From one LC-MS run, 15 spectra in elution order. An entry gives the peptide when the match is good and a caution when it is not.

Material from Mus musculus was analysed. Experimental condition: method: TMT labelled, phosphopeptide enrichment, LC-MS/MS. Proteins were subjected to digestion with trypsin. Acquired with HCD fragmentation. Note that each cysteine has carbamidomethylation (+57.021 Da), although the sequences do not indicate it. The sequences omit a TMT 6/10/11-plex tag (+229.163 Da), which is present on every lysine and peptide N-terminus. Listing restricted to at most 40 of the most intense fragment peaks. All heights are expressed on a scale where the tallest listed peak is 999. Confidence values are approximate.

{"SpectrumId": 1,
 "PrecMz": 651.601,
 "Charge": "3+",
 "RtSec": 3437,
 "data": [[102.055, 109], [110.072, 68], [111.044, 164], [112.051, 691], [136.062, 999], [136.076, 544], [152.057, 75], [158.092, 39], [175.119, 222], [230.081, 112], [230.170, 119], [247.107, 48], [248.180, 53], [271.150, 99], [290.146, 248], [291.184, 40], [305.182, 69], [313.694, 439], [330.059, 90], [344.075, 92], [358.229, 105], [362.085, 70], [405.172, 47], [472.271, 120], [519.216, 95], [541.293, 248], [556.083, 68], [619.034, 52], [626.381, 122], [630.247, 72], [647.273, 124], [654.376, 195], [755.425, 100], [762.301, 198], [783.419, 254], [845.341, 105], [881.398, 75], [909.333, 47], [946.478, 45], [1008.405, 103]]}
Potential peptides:
1. QNS[Phospho]LEYM[Oxidation]DQNDDR - 0.99
Matched peaks: y1 (175.119), y2 (290.146), y3 (405.172), y4 (519.216), y5 (647.273), y6 (762.301), y7 (909.333), b1 (358.229), b2 (472.271), b5 (881.398), y1-NH3 (158.092), y5-NH3 (630.247), y7-CH4SO (845.341), y8-CH4SO (1008.405), b3-H3PO4 (541.293), b4-H3PO4 (654.376), b5-H3PO4 (783.419), b6-H3PO4 (946.478), Imm-E (102.055), Imm-Y (136.076), whole tag (230.170)

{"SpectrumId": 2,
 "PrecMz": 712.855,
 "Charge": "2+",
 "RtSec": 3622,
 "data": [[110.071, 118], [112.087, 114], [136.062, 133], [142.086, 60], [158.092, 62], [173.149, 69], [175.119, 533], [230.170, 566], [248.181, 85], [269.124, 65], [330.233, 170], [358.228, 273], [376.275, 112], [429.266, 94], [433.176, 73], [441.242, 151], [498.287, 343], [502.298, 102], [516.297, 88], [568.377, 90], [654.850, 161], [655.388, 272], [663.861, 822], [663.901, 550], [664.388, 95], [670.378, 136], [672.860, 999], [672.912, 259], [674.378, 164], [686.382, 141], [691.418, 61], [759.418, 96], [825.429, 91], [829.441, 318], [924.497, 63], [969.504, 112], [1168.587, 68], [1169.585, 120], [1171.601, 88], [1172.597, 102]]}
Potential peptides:
1. QAS[Phospho]PTEVVER - 0.98
Matched peaks: y1 (175.119), y4 (502.298), y7 (829.441), b1 (358.228), b2 (429.266), y1-NH3 (158.092), y9-H3PO4 (969.504), b3-H3PO4 (498.287), b6-H3PO4 (825.429), b7-H3PO4 (924.497), a1 (330.233), parent-H3PO4²⁺ (663.861), Imm-R-NH3 (112.087), whole tag (230.170)

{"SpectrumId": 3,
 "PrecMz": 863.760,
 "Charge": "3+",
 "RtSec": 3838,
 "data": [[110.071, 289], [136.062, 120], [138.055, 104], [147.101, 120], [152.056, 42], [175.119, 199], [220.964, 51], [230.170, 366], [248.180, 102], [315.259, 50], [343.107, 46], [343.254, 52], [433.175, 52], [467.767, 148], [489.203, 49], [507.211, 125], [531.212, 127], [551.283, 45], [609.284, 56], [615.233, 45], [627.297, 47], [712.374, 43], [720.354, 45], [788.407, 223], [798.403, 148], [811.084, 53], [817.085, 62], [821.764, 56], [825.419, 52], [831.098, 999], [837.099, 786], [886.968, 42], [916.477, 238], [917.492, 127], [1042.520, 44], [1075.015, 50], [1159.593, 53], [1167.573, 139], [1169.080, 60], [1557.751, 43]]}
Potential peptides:
1. LSYAGGRPPSYAGS[Phospho]PVHHAAER - 0.90
Matched peaks: y1 (175.119), y6 (720.354), y8 (916.477), b1 (343.254), b7²⁺ (467.767), y10-H3PO4 (1042.520), y15-H3PO4 (1557.751), y21-H3PO4²⁺ (1075.015), b7-NH3 (917.492), b14-H3PO4²⁺ (788.407), a1 (315.259), parent-H3PO4³⁺ (831.098), Imm-H (110.071), whole tag (230.170)

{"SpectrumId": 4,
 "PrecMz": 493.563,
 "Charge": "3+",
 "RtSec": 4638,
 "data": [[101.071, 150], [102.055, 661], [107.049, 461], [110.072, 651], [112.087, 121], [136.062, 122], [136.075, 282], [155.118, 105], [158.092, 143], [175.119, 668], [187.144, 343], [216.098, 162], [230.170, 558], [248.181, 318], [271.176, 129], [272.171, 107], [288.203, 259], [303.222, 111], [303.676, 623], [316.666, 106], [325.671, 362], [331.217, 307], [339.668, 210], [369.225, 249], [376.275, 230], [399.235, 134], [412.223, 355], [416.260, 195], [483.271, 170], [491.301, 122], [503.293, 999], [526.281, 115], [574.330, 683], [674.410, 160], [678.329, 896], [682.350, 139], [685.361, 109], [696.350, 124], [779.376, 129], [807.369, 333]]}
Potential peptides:
1. TYS[Phospho]DEASQLR - 0.98
Matched peaks: y1 (175.119), y2 (288.203), y3 (416.260), y4 (503.293), y5 (574.330), b1 (331.217), y1-NH3 (158.092), y2-NH3 (271.176), y3-NH3 (399.235), y6-H2O (685.361), b4-H3PO4 (678.329), b5-H3PO4 (807.369), a1 (303.222), int. SQ (216.098), Imm-Q (101.071), Imm-E (102.055), Imm-R-NH3 (112.087), Imm-Y (136.075), whole tag (230.170)

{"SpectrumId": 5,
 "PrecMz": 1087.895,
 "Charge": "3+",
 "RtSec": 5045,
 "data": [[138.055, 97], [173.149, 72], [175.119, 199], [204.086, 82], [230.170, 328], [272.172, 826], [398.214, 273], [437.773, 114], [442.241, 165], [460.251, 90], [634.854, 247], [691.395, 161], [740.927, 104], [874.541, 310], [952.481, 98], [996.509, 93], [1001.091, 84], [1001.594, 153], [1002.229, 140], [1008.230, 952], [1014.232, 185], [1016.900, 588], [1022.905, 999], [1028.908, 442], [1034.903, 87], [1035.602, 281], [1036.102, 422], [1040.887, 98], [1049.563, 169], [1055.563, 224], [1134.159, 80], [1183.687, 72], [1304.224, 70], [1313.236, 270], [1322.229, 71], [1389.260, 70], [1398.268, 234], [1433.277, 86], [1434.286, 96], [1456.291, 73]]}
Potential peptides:
1. AKTDHGAEIVYKS[Phospho]PVVSGDTS[Phospho]PR - 0.75
2. AKTDHGAEIVYKS[Phospho]PVVS[Phospho]GDTSPR - 0.10
3. none of these - 0.15
Localization is not certain.
Matched peaks under the best match: y1 (175.119), y2 (272.172), b4 (874.541), b4²⁺ (437.773), b8²⁺ (634.854), b9²⁺ (691.395), b10²⁺ (740.927), b12²⁺ (1001.091), y4-H3PO4 (442.241), y10-H3PO4 (996.509), b13-H3PO4²⁺ (1035.602), whole tag (230.170), b12²⁺ M+1 (1001.594), b13-H3PO4²⁺ M+1 (1036.102)

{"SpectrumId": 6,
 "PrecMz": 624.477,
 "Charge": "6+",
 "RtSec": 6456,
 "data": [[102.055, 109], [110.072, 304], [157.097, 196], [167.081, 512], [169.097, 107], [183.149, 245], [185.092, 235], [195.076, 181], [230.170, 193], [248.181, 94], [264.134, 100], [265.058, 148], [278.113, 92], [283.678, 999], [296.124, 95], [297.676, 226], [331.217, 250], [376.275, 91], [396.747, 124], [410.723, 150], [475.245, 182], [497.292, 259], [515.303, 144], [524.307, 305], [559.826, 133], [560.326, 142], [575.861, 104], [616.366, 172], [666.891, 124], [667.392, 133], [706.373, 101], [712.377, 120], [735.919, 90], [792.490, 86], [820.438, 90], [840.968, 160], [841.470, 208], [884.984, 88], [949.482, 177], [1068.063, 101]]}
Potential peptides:
1. TPS[Phospho]PPEEPSPLPSPTAS[Phospho]PNHTLAPASPAPVRPR - 0.35
2. TPS[Phospho]PPEEPS[Phospho]PLPSPTASPNHTLAPASPAPVRPR - 0.20
3. TPS[Phospho]PPEEPSPLPS[Phospho]PTASPNHTLAPASPAPVRPR - 0.20
4. none of these - 0.25
Localization is not certain.
Matched peaks under the best match: y7 (792.490), y7²⁺ (396.747), y10²⁺ (524.307), y11²⁺ (559.826), y12²⁺ (616.366), y13²⁺ (666.891), y16²⁺ (840.968), b1 (331.217), y10-H2O²⁺ (515.303), b3-H3PO4 (497.292), b6-H3PO4 (820.438), b7-H3PO4 (949.482), Imm-E (102.055), Imm-H (110.072), whole tag (230.170), y11²⁺ M+1 (560.326), y13²⁺ M+1 (667.392), y16²⁺ M+1 (841.470)

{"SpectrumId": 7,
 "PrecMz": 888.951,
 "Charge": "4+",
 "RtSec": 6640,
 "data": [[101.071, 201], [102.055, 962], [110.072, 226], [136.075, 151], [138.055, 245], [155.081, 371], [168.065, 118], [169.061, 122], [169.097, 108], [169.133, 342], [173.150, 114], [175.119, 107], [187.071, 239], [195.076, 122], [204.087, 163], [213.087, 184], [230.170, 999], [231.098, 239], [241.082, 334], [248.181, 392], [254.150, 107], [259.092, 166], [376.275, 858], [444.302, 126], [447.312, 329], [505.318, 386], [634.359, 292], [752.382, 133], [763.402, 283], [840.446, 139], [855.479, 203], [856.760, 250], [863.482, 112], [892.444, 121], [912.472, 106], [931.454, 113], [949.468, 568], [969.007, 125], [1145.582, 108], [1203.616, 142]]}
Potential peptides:
1. LTVENS[Phospho]PKQETGITEGQGPVGEEEEK - 0.75
2. LT[Phospho]VENSPKQETGITEGQGPVGEEEEK - 0.10
3. none of these - 0.15
Localization is not certain.
Matched peaks under the best match: y1 (376.275), y2 (505.318), y3 (634.359), y4 (763.402), y5 (892.444), y6 (949.468), y8 (1145.582), b2 (444.302), y6-H2O (931.454), b6-H3PO4 (855.479), int. GPV (254.150), Imm-Q (101.071), Imm-E (102.055), whole tag (230.170)

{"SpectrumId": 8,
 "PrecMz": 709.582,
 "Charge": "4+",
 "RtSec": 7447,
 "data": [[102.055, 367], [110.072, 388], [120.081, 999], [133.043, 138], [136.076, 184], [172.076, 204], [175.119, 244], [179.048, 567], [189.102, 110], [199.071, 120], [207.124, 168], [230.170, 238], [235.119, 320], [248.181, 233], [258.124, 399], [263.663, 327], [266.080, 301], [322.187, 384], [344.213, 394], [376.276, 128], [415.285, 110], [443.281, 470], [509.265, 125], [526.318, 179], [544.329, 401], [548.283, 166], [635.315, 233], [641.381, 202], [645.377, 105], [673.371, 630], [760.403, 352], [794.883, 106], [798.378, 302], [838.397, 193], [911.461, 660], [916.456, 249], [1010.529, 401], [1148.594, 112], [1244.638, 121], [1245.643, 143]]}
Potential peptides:
1. NVTESSS[Phospho]FSGGDNPHVLYSPEFR - 0.40
2. NVTESSSFS[Phospho]GGDNPHVLYSPEFR - 0.35
3. NVTESS[Phospho]SFSGGDNPHVLYSPEFR - 0.20
Localization is not certain.
Matched peaks under the best match: y1 (175.119), y2 (322.187), y4 (548.283), y5 (635.315), y6 (798.378), y7 (911.461), y8 (1010.529), y10 (1244.638), b1 (344.213), b2 (443.281), b3 (544.329), b4 (673.371), b5 (760.403), b3-H2O (526.318), b7-H3PO4 (916.456), a2 (415.285), a4 (645.377), int. PH-CO (207.124), int. PH (235.119), Imm-E (102.055), Imm-H (110.072), Imm-F (120.081), Imm-Y (136.076), whole tag (230.170), y10 M+1 (1245.643)

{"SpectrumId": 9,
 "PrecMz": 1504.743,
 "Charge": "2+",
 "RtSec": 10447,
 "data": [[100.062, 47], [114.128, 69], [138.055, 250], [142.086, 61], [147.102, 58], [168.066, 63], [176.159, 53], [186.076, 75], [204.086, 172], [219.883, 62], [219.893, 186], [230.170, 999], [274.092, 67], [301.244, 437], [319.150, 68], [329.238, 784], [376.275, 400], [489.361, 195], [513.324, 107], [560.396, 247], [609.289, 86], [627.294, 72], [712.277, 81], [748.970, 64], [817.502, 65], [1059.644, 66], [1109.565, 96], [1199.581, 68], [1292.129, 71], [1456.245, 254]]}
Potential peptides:
1. VPSPVS[Phospho]SEDDLQEEEQLEQAIK - 0.50
2. VPSPVSS[Phospho]EDDLQEEEQLEQAIK - 0.35
3. VPS[Phospho]PVSSEDDLQEEEQLEQAIK - 0.05
Localization is not certain.
Matched peaks under the best match: y1 (376.275), y2 (489.361), y3 (560.396), y5 (817.502), b1 (329.238), b3 (513.324), y19-H3PO4²⁺ (1199.581), b9-H3PO4 (1109.565), a1 (301.244), whole tag (230.170)

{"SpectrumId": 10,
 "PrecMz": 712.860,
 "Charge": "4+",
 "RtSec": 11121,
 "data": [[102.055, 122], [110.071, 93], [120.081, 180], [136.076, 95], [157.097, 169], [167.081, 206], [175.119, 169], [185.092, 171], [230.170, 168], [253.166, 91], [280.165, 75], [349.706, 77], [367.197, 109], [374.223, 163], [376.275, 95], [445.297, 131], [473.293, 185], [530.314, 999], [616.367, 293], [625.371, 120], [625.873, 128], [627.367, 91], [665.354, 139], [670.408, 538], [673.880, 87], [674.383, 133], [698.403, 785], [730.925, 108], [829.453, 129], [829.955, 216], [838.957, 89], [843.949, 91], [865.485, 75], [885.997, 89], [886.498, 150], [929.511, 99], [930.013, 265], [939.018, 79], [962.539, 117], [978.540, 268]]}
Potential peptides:
1. GSVGPAPS[Phospho]LSELDLRPPS[Phospho]PINLSR - 0.30
2. GSVGPAPS[Phospho]LSELDLRPPSPINLS[Phospho]R - 0.20
3. GSVGPAPSLS[Phospho]ELDLRPPS[Phospho]PINLSR - 0.20
4. GSVGPAPSLS[Phospho]ELDLRPPSPINLS[Phospho]R - 0.15
Localization is not certain.
Matched peaks under the best match: y1 (175.119), y11²⁺ (665.354), b2 (374.223), b3 (473.293), b4 (530.314), b5 (627.367), b6 (698.403), y8-H3PO4 (865.485), y9-H3PO4 (962.539), y11-H3PO4²⁺ (616.367), y12-H3PO4²⁺ (673.880), a3 (445.297), a6 (670.408), int. VG (157.097), Imm-E (102.055), whole tag (230.170), y12-H3PO4²⁺ M+1 (674.383)

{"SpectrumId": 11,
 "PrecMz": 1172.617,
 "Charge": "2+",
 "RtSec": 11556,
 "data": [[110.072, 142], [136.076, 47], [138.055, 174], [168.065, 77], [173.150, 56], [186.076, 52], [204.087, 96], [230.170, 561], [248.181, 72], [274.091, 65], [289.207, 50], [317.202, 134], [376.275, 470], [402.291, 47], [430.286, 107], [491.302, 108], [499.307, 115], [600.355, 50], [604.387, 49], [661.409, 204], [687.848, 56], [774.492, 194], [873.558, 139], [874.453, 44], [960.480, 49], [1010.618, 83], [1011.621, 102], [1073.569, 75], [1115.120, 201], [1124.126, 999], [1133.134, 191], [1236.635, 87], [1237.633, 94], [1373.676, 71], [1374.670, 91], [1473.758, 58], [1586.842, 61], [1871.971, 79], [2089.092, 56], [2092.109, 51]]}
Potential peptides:
1. SLS[Phospho]TSGESLYHVLGLDK - 0.65
2. SLST[Phospho]SGESLYHVLGLDK - 0.15
3. SLSTS[Phospho]GESLYHVLGLDK - 0.10
4. SLSTSGES[Phospho]LYHVLGLDK - 0.05
Localization is not certain.
Matched peaks under the best match: y1 (376.275), y2 (491.302), y3 (604.387), y4 (661.409), y5 (774.492), y6 (873.558), y7 (1010.618), b1 (317.202), b2 (430.286), b3-H3PO4 (499.307), b4-H3PO4 (600.355), b8-H3PO4 (960.480), b9-H3PO4 (1073.569), b10-H3PO4 (1236.635), a1 (289.207), a2 (402.291), Imm-H (110.072), Imm-Y (136.076), whole tag (230.170), y7 M+1 (1011.621), b10-H3PO4 M+1 (1237.633)

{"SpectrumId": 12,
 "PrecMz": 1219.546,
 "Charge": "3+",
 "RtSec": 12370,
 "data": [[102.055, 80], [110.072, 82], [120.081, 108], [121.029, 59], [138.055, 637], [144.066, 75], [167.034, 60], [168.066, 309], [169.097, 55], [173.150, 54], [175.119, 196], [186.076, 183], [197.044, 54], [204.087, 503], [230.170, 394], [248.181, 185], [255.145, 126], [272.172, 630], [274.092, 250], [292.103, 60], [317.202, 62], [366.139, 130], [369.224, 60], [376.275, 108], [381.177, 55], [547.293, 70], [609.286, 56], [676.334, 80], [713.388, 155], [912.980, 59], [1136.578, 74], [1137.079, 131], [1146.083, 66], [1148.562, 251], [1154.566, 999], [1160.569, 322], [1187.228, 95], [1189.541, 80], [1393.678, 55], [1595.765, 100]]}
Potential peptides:
1. STEES[Phospho]LSEDAFTESELS[Phospho]PIREELLSSEPR - 0.50
2. STEESLS[Phospho]EDAFTESELS[Phospho]PIREELLSSEPR - 0.15
3. STEES[Phospho]LSEDAFTES[Phospho]ELSPIREELLSSEPR - 0.10
4. STEES[Phospho]LSEDAFT[Phospho]ESELSPIREELLSSEPR - 0.05
5. none of these - 0.20
Localization is not certain.
Matched peaks under the best match: y1 (175.119), y2 (272.172), y12²⁺ (713.388), b1 (317.202), b3 (547.293), b4 (676.334), y2-NH3 (255.145), y20-H3PO4²⁺ (1136.578), b9-H3PO4 (1189.541), Imm-E (102.055), Imm-F (120.081), whole tag (230.170), y20-H3PO4²⁺ M+1 (1137.079)

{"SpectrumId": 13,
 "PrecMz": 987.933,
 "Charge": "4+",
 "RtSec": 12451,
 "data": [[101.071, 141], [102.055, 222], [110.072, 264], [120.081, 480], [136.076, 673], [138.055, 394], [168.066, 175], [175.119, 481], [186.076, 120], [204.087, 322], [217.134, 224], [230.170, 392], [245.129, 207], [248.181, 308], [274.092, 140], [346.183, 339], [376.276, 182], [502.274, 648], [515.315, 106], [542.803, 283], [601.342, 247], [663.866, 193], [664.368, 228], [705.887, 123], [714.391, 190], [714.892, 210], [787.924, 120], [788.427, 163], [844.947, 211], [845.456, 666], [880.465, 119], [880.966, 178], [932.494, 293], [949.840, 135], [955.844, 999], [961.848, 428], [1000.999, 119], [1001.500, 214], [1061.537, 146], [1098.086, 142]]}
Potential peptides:
1. ERPPFIDLETFNAGS[Phospho]DAGSDS[Phospho]EYESPFVGVGNR - 0.30
2. ERPPFIDLETFNAGS[Phospho]DAGS[Phospho]DSEYESPFVGVGNR - 0.30
3. ERPPFIDLETFNAGS[Phospho]DAGSDSEY[Phospho]ESPFVGVGNR - 0.15
4. none of these - 0.25
Localization is not certain.
Matched peaks under the best match: y1 (175.119), y3 (346.183), y5 (502.274), y6 (601.342), y8 (845.456), y9 (932.494), y10 (1061.537), b2 (515.315), b7²⁺ (542.803), b9²⁺ (663.866), b10²⁺ (714.391), b11²⁺ (787.924), b12²⁺ (844.947), b13²⁺ (880.465), b16-H3PO4²⁺ (1000.999), int. PF-CO (217.134), int. PF (245.129), Imm-E (102.055), Imm-F (120.081), Imm-Y (136.076), whole tag (230.170), b9²⁺ M+1 (664.368), b10²⁺ M+1 (714.892), b11²⁺ M+1 (788.427), b13²⁺ M+1 (880.966), b16-H3PO4²⁺ M+1 (1001.500)

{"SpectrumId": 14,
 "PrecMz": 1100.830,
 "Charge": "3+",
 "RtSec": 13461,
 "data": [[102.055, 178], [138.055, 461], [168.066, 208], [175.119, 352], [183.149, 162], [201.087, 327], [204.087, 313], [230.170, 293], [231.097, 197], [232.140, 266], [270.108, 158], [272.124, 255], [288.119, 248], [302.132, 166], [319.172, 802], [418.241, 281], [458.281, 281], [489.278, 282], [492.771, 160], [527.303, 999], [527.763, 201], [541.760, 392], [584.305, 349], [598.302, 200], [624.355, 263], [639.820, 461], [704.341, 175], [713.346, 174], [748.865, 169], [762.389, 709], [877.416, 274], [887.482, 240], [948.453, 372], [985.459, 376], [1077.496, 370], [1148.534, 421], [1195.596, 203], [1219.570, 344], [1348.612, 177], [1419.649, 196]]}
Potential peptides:
1. LDS[Phospho]PPPS[Phospho]PITEASEAAEAAEADSWAVSGR - 0.99
Matched peaks: y1 (175.119), y2 (232.140), y3 (319.172), y4 (418.241), y5 (489.278), y7 (762.389), y8 (877.416), y9 (948.453), y10 (1077.496), y11 (1148.534), y12 (1219.570), y13 (1348.612), y14 (1419.649), b2 (458.281), b3-H3PO4 (527.303), b4-H3PO4 (624.355), b7-H3PO4 (985.459), b9-H3PO4 (1195.596), int. EA (201.087), int. TE (231.097), int. EAS-H2O (270.108), int. EAA (272.124), int. EAS (288.119), int. TEA (302.132), Imm-E (102.055), whole tag (230.170)

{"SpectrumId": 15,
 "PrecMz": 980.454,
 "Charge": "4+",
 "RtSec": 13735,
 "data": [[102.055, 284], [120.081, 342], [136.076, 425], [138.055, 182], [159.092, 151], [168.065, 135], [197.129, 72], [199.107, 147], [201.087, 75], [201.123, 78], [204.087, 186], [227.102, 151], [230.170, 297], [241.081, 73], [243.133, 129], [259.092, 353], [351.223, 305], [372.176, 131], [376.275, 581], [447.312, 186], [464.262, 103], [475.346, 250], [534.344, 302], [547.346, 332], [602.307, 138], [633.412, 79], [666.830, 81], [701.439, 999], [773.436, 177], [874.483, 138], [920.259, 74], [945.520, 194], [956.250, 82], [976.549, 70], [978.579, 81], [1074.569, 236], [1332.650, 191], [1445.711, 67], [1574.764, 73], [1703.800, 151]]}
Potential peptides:
1. IGFPETAEEELEEIAS[Phospho]ENSDS[Phospho]IYSSTPEVK - 0.25
2. IGFPETAEEELEEIASENS[Phospho]DS[Phospho]IYSSTPEVK - 0.25
3. IGFPETAEEELEEIAS[Phospho]ENS[Phospho]DSIYSSTPEVK - 0.25
4. none of these - 0.25
Localization is not certain.
Matched peaks under the best match: y1 (376.275), y2 (475.346), y4 (701.439), y4²⁺ (351.223), y7 (976.549), b3 (547.346), b5 (773.436), b6 (874.483), b7 (945.520), b8 (1074.569), b10 (1332.650), b11 (1445.711), b12 (1574.764), b13 (1703.800), int. TP (199.107), int. AE (201.087), int. PE (227.102), int. EE-H2O (241.081), int. EL (243.133), int. EE (259.092), int. EEL (372.176), Imm-E (102.055), Imm-F (120.081), Imm-Y (136.076), whole tag (230.170)